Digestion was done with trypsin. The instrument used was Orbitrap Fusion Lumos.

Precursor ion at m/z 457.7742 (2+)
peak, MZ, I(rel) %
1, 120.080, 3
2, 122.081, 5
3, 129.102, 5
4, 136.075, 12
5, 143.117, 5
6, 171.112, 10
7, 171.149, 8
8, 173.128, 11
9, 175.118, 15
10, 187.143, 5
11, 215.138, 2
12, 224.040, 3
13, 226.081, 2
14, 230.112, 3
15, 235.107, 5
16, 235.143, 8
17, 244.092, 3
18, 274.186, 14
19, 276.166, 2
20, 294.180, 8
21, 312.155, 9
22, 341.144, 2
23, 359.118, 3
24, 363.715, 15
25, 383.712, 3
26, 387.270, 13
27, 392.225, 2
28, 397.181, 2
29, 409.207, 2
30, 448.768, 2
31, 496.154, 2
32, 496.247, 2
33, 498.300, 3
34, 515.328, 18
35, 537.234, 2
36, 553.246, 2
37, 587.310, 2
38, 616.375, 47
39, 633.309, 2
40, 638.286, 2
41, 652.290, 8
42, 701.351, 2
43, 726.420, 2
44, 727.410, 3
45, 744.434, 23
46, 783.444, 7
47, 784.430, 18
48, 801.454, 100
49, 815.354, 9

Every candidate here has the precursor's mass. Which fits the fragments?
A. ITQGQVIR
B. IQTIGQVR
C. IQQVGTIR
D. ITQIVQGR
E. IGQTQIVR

Chosen: E (IGQTQIVR).

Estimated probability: 99%
Matched peaks: a2 (143.12) | b2 (171.11) | y1 (175.12) | internal QT (230.11) | y2 (274.19) | y6-18^2 (363.72) | y3 (387.27) | y7-18^2 (392.23) | p-18^2 (448.77) | y4-17 (498.30) | y4 (515.33) | y5 (616.38) | y6-18 (726.42) | y6-17 (727.41) | y6 (744.43) | y7-18 (783.44) | y7-17 (784.43) | y7 (801.45)